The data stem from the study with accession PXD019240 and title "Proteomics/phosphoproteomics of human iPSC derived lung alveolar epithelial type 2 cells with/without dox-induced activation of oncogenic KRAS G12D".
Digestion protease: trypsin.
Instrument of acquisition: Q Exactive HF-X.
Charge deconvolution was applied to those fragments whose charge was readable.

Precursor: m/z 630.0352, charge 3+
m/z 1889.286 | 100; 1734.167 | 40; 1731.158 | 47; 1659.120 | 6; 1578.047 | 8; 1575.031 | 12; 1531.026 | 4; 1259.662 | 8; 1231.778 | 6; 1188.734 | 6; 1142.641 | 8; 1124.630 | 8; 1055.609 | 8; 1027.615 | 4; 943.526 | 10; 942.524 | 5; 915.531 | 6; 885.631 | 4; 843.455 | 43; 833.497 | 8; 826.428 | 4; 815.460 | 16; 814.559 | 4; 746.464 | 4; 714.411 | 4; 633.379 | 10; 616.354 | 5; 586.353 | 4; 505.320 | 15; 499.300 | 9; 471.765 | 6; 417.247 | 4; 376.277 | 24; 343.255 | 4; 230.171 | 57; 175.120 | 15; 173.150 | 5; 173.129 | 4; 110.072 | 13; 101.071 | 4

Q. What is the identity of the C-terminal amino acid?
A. K (lysine).

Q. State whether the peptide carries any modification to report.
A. Yes, it carries a TMT 6/10/11-plex tag on the N-terminus and a TMT 6/10/11-plex tag on K12.

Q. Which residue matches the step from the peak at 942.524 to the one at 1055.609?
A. Spacing 113.085 -> leucine or isoleucine (L/I), residue mass 113.084.

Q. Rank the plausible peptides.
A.
- [TMT6plex]-RAEQEVISLQEK[TMT6plex], near certain

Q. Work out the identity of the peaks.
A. 230.17 is cleaved tag, 843.46 is b5, 376.28 is y1, 815.46 is a5, 505.32 is y2, 633.38 is y3, 1055.61 is b7, 833.50 is y5, 1124.63 is b8-H2O, 1142.64 is b8, 471.77 is b6++, 942.52 is b6, 616.35 is y3-NH3, 417.25 is y5++, 586.35 is b3, 1027.62 is a7, 714.41 is b4, 826.43 is b5-NH3, 101.07 is immonium Q, 746.46 is y4

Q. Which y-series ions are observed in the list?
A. y1, y2, y3, y4 and y5.

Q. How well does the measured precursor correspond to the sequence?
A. The deviation from the calculated m/z of 630.0350 is +0.3 ppm.

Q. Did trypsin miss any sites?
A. missed=1; after R1.